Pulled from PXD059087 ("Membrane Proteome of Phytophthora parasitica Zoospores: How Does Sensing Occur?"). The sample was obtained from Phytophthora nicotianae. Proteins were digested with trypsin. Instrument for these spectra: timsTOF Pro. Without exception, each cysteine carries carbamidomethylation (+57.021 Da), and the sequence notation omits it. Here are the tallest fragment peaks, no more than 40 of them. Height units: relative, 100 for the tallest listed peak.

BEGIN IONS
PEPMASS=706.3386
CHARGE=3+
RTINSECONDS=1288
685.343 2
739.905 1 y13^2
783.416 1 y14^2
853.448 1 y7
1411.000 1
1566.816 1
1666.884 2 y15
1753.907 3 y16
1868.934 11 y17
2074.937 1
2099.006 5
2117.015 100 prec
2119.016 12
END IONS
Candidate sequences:
  TM(ox)DSTSPSAEKLEFTTVTR (90%)
Modified residues: oxidation on M2
Calculated mass: 2115.9994 Da
Bonds covered: 6 of 18
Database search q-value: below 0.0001
Precursor neutral mass: 2115.994 Da